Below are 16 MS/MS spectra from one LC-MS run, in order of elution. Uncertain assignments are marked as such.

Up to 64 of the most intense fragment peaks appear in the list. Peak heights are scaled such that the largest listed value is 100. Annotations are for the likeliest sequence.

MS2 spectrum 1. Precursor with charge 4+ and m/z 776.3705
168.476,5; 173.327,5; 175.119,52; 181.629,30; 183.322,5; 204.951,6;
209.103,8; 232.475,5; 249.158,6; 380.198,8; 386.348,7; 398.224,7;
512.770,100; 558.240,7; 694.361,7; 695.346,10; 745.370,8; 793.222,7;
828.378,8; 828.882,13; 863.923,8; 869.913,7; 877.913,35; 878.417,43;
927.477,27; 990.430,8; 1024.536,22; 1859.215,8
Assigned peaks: none made
Top candidate: unassigned

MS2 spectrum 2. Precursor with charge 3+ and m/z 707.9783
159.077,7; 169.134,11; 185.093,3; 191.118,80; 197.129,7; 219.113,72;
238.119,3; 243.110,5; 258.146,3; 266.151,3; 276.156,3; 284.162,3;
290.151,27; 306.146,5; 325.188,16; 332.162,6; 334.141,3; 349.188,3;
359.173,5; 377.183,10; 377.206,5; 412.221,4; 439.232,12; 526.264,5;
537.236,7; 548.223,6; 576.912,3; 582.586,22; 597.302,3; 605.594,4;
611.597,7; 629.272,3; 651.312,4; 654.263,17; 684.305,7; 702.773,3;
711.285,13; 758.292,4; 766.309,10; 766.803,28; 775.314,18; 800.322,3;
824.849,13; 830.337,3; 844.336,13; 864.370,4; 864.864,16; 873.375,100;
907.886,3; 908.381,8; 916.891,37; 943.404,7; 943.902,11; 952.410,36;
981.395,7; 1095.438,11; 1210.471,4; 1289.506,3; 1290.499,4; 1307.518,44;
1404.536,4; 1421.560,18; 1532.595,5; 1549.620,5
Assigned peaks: 276.156 is y2 +EK; 377.206 is y3 +T; 537.236 is y4 +C[Carbamidomethyl]; 684.305 is y5 +F; 844.336 is y6 +C[Carbamidomethyl]; 981.395 is y7 +H; 1095.438 is y8 +N; 548.223 is y8(2+); 1210.471 is y9 +D; 1307.518 is y10 +P; 654.263 is y10(2+); 1421.560 is y11 +N; 711.285 is y11(2+); 1549.620 is y12 +Q; 775.314 is y12(2+); 824.849 is y13(2+) +V; 916.891 is y15(2+) +SP; 611.597 is y15(3+); 952.410 is y16(2+) +A; 219.113 is b2 +AF; 290.151 is b3 +A; 377.183 is b4 +S; 258.146 is y2-H2O; 334.141 is y5-NH3(2+); 1289.506 is y10-H2O; 1290.499 is y10-NH3; 1404.536 is y11-NH3; 702.773 is y11-NH3(2+); 1532.595 is y12-NH3; 766.309 is y12-H2O(2+); 766.803 is y12-NH3(2+); 907.886 is y15-H2O(2+); 908.381 is y15-NH3(2+); 943.404 is y16-H2O(2+); 943.902 is y16-NH3(2+); 359.173 is b4-H2O; 191.118 is a2; 349.188 is a4; 159.077 is int AS; 169.134 is int PV-CO; 185.093 is int SP; 197.129 is int PV; 243.110 is int QN; 266.151 is int SPV-H2O; 284.162 is int SPV; 306.146 is int FAS; 325.188 is int PVQ; 412.221 is int SPVQ; 439.232 is int PVQN; 651.312 is int PVQNPD
Top candidate: AFASPVQNPDNHC[Carbamidomethyl]FC[Carbamidomethyl]TEK
Chance of being right: 99%
Not ruled out: none found
Modified residues: carbamidomethylation on C13 and carbamidomethylation on C15 | Calculated monoisotopic mass: 2120.9044 Da | Share of listed intensity explained: 78%

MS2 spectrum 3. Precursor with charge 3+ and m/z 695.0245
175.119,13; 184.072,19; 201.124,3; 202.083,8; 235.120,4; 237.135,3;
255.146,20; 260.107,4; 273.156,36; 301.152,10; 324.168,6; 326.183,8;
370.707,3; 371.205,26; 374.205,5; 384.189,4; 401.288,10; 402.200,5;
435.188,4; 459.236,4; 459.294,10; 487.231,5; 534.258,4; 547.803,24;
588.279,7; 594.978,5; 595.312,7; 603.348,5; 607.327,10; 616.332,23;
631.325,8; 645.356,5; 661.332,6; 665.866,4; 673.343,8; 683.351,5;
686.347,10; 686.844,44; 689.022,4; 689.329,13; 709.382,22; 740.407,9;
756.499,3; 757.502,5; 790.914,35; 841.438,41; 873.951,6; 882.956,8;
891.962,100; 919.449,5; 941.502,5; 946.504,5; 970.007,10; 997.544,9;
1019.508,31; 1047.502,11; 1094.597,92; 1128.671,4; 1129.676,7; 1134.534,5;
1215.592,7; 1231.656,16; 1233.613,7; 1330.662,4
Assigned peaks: 175.119 is y1 +R; 401.288 is y3 +LI; 603.348 is y5 +SD; 740.407 is y6 +H; 370.707 is y6(2+); 997.544 is y9 +GTV; 1094.597 is y10 +P; 547.803 is y10(2+); 1231.656 is y11 +H; 616.332 is y11(2+); 665.866 is y12(2+) +V; 709.382 is y13(2+) +S; 790.914 is y14(2+) +Y; 841.438 is y15(2+) +T; 891.962 is y16(2+) +T; 941.502 is y17(2+) +V; 970.007 is y18(2+) +G; 202.083 is b3 +GSG; 301.152 is b4 +V; 402.200 is b5 +T; 607.327 is y11-H2O(2+); 882.956 is y16-H2O(2+); 184.072 is b3-H2O; 384.189 is b5-H2O; 273.156 is a4; 374.205 is a5; 689.022 is prec-H2O(3+); 201.124 is int VT; 235.120 is int HP; 237.135 is int VH; 324.168 is int SVH; 487.231 is int YSVH
Top candidate: GSGVTTYSVHPGTVHSDLIR
Chance of being right: 99%
Not ruled out: none found
Modified residues: none | Calculated monoisotopic mass: 2082.0494 Da | Share of listed intensity explained: 65%

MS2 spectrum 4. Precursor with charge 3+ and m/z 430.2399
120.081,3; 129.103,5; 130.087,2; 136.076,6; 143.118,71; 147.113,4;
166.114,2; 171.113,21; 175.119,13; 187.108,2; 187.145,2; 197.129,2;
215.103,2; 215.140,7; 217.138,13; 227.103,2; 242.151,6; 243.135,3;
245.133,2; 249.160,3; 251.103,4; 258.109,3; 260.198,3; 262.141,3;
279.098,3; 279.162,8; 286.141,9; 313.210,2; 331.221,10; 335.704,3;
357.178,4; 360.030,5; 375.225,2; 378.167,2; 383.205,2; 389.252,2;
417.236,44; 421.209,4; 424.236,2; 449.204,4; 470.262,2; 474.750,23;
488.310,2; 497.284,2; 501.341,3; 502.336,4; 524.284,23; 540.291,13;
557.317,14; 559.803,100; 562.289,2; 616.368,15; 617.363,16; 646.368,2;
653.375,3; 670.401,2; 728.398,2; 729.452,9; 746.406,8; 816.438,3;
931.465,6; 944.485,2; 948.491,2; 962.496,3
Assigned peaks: 175.119 is y1 +R; 331.221 is y2 +R; 166.114 is y2(2+); 557.317 is y4 +PE; 279.162 is y4(2+); 670.401 is y5 +L; 335.704 is y5(2+); 417.236 is y6(2+) +Y; 948.491 is y7 +D; 474.750 is y7(2+); 524.284 is y8(2+) +V; 559.803 is y9(2+) +A; 171.113 is b2 +GI; 242.151 is b3 +A; 313.210 is y2-H2O; 540.291 is y4-NH3; 653.375 is y5-NH3; 816.438 is y6-NH3; 931.465 is y7-NH3; 143.118 is a2; 424.236 is prec-H2O(3+); 187.108 is int VD-CO; 215.103 is int VD; 227.103 is int PE; 251.103 is int DY-CO; 279.098 is int DY; 286.141 is int AVD; 378.167 is int VDY; 383.205 is int PER; 449.204 is int AVDY; 136.076 is Y immonium
Top candidate: GIAVDYLPERR
Chance of being right: 99%
Not ruled out: none found
Modified residues: none | Calculated monoisotopic mass: 1287.6935 Da | Share of listed intensity explained: 74%
Apparently also in the isolation window: LEDLTLR [z=2] - 243.135 is b2; 389.252 is y3; 502.336 is y4; 617.363 is y5; 746.406 is y6

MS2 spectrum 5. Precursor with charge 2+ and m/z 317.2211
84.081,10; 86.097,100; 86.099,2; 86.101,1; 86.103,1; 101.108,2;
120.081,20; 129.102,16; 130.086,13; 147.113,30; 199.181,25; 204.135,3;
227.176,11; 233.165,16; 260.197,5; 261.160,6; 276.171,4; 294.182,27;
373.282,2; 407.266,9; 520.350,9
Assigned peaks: none made
Top candidate: no peptide assigned

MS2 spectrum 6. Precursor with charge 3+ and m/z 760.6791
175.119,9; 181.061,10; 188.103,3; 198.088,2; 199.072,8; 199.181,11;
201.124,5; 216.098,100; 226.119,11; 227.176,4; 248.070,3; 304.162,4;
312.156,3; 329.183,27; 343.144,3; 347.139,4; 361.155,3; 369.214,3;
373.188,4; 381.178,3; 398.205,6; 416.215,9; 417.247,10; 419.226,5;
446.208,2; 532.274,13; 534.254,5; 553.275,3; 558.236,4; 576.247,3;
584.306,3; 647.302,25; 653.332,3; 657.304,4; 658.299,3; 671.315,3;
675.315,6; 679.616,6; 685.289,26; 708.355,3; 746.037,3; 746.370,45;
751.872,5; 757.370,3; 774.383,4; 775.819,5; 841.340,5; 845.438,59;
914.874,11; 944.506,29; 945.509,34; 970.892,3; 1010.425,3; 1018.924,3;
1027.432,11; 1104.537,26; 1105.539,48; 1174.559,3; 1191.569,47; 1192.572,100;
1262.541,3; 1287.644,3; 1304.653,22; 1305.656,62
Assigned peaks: none made
Top candidate: unknown
A peptide near this m/z would explain some peaks: SQLSC[Carbamidomethyl]VVVDDIER [z=2] - 175.119 is y1; 216.098 is b2; 304.162 is y2; 329.183 is b3; 416.215 is b4; 417.247 is y3; 532.274 is y4; 576.247 is b5; 647.302 is y5; 675.315 is b6; 746.370 is y6; 774.383 is b7; 845.438 is y7; 944.506 is y8; 1104.537 is y9; 1191.569 is y10; 1304.653 is y11

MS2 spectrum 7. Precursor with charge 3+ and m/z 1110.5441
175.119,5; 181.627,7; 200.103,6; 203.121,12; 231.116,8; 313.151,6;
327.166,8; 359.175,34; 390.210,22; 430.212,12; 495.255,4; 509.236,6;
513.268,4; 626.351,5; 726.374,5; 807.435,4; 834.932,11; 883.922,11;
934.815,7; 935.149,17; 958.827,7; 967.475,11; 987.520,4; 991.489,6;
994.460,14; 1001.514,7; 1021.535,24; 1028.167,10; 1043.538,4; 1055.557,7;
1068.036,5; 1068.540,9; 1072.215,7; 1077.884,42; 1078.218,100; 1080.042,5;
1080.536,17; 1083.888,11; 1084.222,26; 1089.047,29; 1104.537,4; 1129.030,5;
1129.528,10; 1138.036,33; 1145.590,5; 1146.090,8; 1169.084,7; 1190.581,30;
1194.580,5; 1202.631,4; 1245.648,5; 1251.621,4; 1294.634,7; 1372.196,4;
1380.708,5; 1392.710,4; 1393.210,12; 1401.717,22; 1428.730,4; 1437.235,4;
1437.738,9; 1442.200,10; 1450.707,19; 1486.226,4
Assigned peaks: none made
Top candidate: no confident match

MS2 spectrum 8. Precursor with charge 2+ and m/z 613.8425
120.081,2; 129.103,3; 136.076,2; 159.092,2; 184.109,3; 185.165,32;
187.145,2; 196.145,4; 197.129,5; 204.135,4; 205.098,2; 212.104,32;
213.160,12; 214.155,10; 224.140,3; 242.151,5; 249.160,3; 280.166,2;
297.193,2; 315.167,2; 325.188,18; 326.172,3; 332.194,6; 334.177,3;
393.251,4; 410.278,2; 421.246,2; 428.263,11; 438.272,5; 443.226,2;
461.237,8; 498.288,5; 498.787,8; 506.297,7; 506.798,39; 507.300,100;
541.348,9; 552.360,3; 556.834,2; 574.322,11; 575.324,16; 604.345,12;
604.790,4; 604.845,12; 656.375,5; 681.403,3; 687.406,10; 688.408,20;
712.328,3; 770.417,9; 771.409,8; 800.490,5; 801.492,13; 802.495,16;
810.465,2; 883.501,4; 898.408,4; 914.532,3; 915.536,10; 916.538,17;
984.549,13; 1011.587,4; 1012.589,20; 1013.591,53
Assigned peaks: 204.135 is y2 +GK; 687.406 is y6; 800.490 is y7 +L; 915.536 is y8 +D; 129.103 is y1-H2O; 984.549 is y9-H2O; 197.129 is a2; 604.845 is prec-H2O(2+)
Top candidate: [Gln->pyro-Glu]-QISDLRLDVGK
Chance of being right: 40%
Not ruled out: anything else 60%
Apparently also in the isolation window: IVPNILLEQGK [z=2] - 213.160 is b2; 332.194 is y3; 461.237 is y4; 574.322 is y5; 914.532 is y8; 1011.587 is y9

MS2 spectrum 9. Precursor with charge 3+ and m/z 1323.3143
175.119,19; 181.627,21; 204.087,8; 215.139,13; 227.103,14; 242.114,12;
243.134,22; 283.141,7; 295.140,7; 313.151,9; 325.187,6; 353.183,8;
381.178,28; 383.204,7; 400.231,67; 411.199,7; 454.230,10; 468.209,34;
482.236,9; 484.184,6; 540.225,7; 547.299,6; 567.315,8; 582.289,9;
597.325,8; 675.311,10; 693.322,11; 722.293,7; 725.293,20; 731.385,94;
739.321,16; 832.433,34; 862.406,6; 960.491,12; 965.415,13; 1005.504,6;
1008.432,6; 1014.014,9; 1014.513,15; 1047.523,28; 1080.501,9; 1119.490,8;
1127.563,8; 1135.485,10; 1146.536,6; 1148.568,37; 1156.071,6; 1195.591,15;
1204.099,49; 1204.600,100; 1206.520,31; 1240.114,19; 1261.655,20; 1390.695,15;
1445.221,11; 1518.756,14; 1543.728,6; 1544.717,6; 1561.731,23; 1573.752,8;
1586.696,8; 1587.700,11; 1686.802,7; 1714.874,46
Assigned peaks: 175.119 is y1 +R; 400.231 is y3 +PQ; 547.299 is y4 +F; 731.385 is y6 +PS; 832.433 is y7 +T; 960.491 is y8 +Q; 1047.523 is y9 +S; 1148.568 is y10 +T; 1261.655 is y11 +L; 1390.695 is y12 +E; 1518.756 is y13 +Q; 1714.874 is y15 +PV; 1014.014 is y18(2+) +PSQ; 1204.099 is y22(2+); 243.134 is b2 +EL; 597.325 is b6; 1080.501 is b10; 1561.731 is b15; 383.204 is y3-NH3; 1005.504 is y18-NH3(2+); 1195.591 is y22-NH3(2+); 1543.728 is b15-H2O; 1544.717 is b15-NH3; 215.139 is a2; 227.103 is int PE; 242.114 is int PGS; 283.141 is int PGQ; 295.140 is int PSQ-H2O; 313.151 is int PSQ; 325.187 is int QPV; 381.178 is int PGPE; 411.199 is int PGQQ; 454.230 is int PVQE; 468.209 is int PGSPE; 482.236 is int PGQQA; 484.184 is int PEPC[Carbamidomethyl]; 540.225 is int PC[Carbamidomethyl]PGQ; 567.315 is int PVQEL; 1014.513 is y18(2+)+i; 1204.600 is y22(2+)+i
Top candidate: ELIPGSPEPC[Carbamidomethyl]PGQQAPGPEPSQPVQELTSQTPSFPQR
Chance of being right: 90%
Not ruled out: none found
Modified residues: carbamidomethylation on C10 | Calculated monoisotopic mass: 3966.9058 Da | Share of listed intensity explained: 76% | Source protein: Coiled-coil domain-containing protein 86 (Ccdc86, G3IE01)

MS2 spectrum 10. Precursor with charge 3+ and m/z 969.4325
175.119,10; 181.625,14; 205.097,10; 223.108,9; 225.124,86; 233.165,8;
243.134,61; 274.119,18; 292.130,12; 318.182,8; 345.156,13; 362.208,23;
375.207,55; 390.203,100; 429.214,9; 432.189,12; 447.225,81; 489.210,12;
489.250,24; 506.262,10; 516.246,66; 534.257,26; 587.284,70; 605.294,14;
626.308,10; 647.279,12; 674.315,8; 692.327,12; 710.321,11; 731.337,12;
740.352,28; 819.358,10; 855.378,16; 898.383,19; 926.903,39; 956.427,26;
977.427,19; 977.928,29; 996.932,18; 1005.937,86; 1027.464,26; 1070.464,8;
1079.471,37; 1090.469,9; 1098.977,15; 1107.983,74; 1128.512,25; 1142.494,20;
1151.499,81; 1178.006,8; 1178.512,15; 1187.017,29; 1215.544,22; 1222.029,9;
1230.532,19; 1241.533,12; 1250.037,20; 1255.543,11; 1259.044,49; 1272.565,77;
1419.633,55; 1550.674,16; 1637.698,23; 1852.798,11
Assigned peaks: 375.207 is y3 +PMK; 489.250 is y4 +N; 626.308 is y5 +H; 740.352 is y6 +N; 855.378 is y7 +D; 956.427 is y8 +T; 1027.464 is y9 +A; 1128.512 is y10 +T; 1215.544 is y11 +S; 1272.565 is y12 +G; 1419.633 is y13 +F; 710.321 is y13(2+); 1550.674 is y14 +M; 1637.698 is y15 +S; 819.358 is y15(2+); 1852.798 is y18 +GGT; 926.903 is y18(2+); 977.427 is y19(2+) +T; 1005.937 is y20(2+) +G; 1079.471 is y21(2+) +F; 1107.983 is y22(2+) +G; 1151.499 is y23(2+) +S; 1187.017 is y24(2+) +A; 1230.532 is y25(2+) +S; 1259.044 is y26(2+) +G; 243.134 is b2 +[Acetyl]-SL; 390.203 is b3 +F; 447.225 is b4 +G; 534.257 is b5 +S; 605.294 is b6 +A; 692.327 is b7 +S; 1255.543 is y12-NH3; 996.932 is y20-H2O(2+); 1070.464 is y21-H2O(2+); 1098.977 is y22-H2O(2+); 1142.494 is y23-H2O(2+); 1178.006 is y24-H2O(2+); 1178.512 is y24-NH3(2+); 1222.029 is y25-NH3(2+); 1250.037 is y26-H2O(2+); 225.124 is b2-H2O; 429.214 is b4-H2O; 516.246 is b5-H2O; 587.284 is b6-H2O; 674.315 is b7-H2O; 731.337 is b8-H2O; 362.208 is a3; 506.262 is a5; 205.097 is int FG; 274.119 is int FGS-H2O; 292.130 is int FGS; 318.182 is int LFG; 977.928 is y19(2+)+i
Top candidate: [Acetyl]-SLFGSASGFGTGGTSMFGSTATDNHNPMK
Chance of being right: 99%
Not ruled out: none found
Modified residues: acetylation on the N-terminus | Calculated monoisotopic mass: 2905.2647 Da | Share of listed intensity explained: 93% | Source protein: mRNA export factor (Rae1, G3HBL0)

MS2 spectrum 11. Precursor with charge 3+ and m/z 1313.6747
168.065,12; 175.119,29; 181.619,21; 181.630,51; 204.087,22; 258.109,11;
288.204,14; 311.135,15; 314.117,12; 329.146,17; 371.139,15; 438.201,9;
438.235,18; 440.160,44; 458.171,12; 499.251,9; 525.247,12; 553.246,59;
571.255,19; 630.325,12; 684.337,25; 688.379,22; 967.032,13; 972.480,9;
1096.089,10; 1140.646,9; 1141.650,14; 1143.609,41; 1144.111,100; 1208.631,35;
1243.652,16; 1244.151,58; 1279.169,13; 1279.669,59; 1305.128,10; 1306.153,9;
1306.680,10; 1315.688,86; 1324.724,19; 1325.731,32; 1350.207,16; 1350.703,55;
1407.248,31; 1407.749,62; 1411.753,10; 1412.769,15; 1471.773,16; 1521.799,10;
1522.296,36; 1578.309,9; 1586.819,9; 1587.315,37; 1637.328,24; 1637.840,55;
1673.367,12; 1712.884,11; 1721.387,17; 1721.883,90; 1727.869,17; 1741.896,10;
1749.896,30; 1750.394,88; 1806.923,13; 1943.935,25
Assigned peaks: 175.119 is y1 +R; 288.204 is y2 +L; 1143.609 is y21(2+); 1243.652 is y23(2+) +AE; 1279.169 is y24(2+) +A; 1350.207 is y26(2+) +AA; 1521.799 is y29(2+) +TEL; 258.109 is b3 +EAG; 329.146 is b4 +A; 499.251 is b6 +LG; 311.135 is b4-H2O; 1144.111 is y21(2+)+i
Top candidate: EAGALGPATETELAAAAEPGAETALTLQGLRPETAYELR
Chance of being right: 90%
Not ruled out: none found
Modified residues: none | Calculated monoisotopic mass: 3937.9909 Da | Share of listed intensity explained: 17% | Source protein: Receptor-type tyrosine-protein phosphatase S (Ptprs, A0A9J7G003)

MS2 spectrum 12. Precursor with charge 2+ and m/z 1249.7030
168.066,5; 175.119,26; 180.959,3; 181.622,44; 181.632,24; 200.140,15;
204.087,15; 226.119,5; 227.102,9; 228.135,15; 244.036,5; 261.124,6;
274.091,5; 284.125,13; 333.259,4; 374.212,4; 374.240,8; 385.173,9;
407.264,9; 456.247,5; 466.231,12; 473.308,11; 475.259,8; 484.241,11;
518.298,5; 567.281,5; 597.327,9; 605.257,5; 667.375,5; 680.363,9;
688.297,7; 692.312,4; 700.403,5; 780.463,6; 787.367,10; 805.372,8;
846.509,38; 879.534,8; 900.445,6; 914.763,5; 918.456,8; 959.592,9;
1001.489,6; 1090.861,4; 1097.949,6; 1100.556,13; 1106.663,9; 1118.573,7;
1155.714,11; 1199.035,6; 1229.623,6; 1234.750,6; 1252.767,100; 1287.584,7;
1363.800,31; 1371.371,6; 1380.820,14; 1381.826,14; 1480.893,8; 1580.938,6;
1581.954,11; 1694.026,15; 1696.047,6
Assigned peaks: 374.240 is y3 +NIK; 473.308 is y4 +V; 846.509 is y7 +PYI; 959.592 is y8 +L; 1155.714 is y10 +PV; 1252.767 is y11 +P; 1380.820 is y12 +Q; 1580.938 is y14 +TV; 1694.026 is y15 +L; 605.257 is b6; 805.372 is b8 +TV; 918.456 is b9 +L; 1118.573 is b11 +TV; 1363.800 is y12-NH3; 688.297 is b7-H2O; 787.367 is b8-H2O; 900.445 is b9-H2O; 1001.489 is b10-H2O; 1100.556 is b11-H2O; 200.140 is int VQ-CO; 226.119 is int QP; 227.102 is int PE; 228.135 is int VQ; 261.124 is int PY; 284.125 is int PEG; 385.173 is int TPEG; 407.264 is int PPVL; 484.241 is int PEGTV; 597.327 is int PEGTVL; 700.403 is int PYIVNI; 1381.826 is y12+i; 1581.954 is y14+i
Top candidate: GYTPEGTVLTVQPPVLPYIVNIK
Chance of being right: 90%
Not ruled out: none found
Modified residues: none | Calculated monoisotopic mass: 2497.3832 Da | Share of listed intensity explained: 62%

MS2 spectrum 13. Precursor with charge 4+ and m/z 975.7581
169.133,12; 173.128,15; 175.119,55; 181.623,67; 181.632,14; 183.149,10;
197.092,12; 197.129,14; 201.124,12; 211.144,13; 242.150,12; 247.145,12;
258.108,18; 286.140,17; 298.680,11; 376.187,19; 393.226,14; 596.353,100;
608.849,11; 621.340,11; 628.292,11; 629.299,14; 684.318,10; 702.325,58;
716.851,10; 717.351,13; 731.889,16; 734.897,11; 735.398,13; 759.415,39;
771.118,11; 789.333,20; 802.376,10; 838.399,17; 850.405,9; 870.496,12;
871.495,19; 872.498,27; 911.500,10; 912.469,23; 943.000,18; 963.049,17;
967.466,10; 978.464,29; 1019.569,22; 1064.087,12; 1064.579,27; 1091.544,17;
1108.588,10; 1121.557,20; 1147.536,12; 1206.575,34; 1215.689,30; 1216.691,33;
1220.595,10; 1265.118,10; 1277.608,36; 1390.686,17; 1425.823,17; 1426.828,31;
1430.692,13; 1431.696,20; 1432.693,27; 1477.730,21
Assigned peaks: 175.119 is y1 +R; 596.353 is y5; 298.680 is y5(2+); 759.415 is y6 +Y; 872.498 is y7 +L; 1019.569 is y8 +F; 1215.689 is y10 +PV; 1425.823 is y12 +PL; 1064.087 is y19(2+); 201.124 is b2 +TV; 173.128 is a2; 1064.579 is y19(2+)+i; 1216.691 is y10+i
Top candidate: TVPVSSNDTSSSALQEAVPLTSSTDPLPVFLYPPVQR
Chance of being right: 90%
Not ruled out: none found
Modified residues: none | Calculated monoisotopic mass: 3898.9840 Da | Share of listed intensity explained: 31%

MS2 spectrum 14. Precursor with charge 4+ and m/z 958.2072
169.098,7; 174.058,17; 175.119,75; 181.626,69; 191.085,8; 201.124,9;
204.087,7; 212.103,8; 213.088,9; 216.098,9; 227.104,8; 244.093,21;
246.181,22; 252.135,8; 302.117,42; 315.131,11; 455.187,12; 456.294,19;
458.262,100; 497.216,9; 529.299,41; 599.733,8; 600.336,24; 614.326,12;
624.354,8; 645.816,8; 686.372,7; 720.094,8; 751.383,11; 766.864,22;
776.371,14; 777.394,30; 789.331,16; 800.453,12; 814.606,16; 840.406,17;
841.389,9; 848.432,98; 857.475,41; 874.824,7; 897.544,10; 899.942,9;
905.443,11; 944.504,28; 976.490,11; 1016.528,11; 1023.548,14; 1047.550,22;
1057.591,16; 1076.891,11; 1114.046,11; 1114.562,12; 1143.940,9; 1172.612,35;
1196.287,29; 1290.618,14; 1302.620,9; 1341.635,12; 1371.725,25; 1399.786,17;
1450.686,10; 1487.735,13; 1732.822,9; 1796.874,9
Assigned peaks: 246.181 is y2 +VK; 458.262 is y4 +PD; 529.299 is y5 +A; 600.336 is y6 +A; 800.453 is y8 +SI; 857.475 is y9 +G; 944.504 is y10 +S; 1057.591 is y11 +L; 1172.612 is y12 +D; 1487.735 is y15 +DAE; 1732.822 is y18 +SSA; 1114.046 is y22(2+); 174.058 is b1 +[Acetyl]-M; 302.117 is b2 +Q; 252.135 is int PPG; 455.187 is int PANGD
Top candidate: [Acetyl]-MQPPGPPPAYAPANGDFTFVSSADAEDLSGSIAAPDVK
Chance of being right: 90%
Not ruled out: none found
Modified residues: acetylation on the N-terminus | Calculated monoisotopic mass: 3828.7829 Da | Share of listed intensity explained: 35% | Source protein: Protein YIPF (Yipf4, A0A8C2QI82)

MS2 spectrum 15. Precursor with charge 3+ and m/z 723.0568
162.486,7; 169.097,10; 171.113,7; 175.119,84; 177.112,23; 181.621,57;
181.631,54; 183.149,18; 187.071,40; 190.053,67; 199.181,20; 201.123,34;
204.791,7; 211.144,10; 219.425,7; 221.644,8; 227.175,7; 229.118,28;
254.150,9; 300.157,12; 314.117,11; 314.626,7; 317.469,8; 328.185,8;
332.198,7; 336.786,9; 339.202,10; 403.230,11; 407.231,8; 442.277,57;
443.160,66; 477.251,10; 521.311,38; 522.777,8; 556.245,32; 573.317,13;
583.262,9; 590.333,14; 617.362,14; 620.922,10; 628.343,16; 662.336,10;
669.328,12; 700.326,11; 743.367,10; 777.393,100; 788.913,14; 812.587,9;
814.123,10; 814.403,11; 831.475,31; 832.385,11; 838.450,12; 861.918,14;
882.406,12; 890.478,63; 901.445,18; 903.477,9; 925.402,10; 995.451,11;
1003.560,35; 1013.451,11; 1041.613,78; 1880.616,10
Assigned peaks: 477.251 is y5; 590.333 is y6 +L; 831.475 is y8 +QL; 1041.613 is y10 +PI; 521.311 is y10(2+); 229.118 is b2 +DL; 328.185 is b3 +V; 1013.451 is b9; 832.385 is b8-H2O; 995.451 is b9-H2O; 201.123 is a2; 339.202 is int PIQ
Top candidate: DLVSQGYSYLPIQLLAAGMK
Chance of being right: 90%
Not ruled out: none found
Modified residues: none | Calculated monoisotopic mass: 2166.1395 Da | Share of listed intensity explained: 20% | Source protein: Transmembrane protein 38B (Tmem38b, A0A061IEP9)

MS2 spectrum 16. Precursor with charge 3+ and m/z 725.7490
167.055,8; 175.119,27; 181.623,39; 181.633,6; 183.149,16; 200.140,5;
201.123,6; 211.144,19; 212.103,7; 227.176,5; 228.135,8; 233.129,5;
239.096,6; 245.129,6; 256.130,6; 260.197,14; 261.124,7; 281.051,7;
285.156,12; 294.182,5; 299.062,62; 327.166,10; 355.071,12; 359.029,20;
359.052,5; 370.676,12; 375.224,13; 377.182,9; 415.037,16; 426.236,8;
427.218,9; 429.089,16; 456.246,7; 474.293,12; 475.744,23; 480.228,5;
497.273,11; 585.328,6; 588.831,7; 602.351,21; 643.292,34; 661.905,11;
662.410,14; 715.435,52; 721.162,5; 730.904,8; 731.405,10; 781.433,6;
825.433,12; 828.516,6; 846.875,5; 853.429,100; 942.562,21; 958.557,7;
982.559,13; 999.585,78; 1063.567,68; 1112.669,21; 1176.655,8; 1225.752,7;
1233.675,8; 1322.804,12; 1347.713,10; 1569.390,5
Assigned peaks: 260.197 is y2 +LK; 375.224 is y3 +D; 474.293 is y4 +V; 602.351 is y5 +Q; 715.435 is y6 +L; 828.516 is y7 +L; 942.562 is y8 +N; 999.585 is y9 +G; 1112.669 is y10 +L; 1225.752 is y11 +L; 1322.804 is y12 +P; 661.905 is y12(2+); 261.124 is b2 +YP; 643.292 is b6; 853.429 is b8 +PL; 1063.567 is b10 +PL; 1176.655 is b11 +L; 1233.675 is b12 +G; 1347.713 is b13 +N; 585.328 is y5-NH3; 982.559 is y9-NH3; 233.129 is a2; 825.433 is a8; 183.149 is int PL-CO; 200.140 is int NL-CO; 211.144 is int PL; 227.176 is int LL; 228.135 is int NL; 285.156 is int LGN; 456.246 is int LQVD; 480.228 is int PPGPM; 662.410 is y12(2+)+i
Top candidate: YPPGPMPLPLLGNLLQVDLK
Chance of being right: 95%
Not ruled out: none found
Modified residues: none | Calculated monoisotopic mass: 2174.2173 Da | Share of listed intensity explained: 62%

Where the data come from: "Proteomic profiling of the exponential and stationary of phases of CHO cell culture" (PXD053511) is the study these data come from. Derived from Cricetulus griseus. Proteolysis was carried out with trypsin. Spectra were recorded on Orbitrap Eclipse using HCD fragmentation.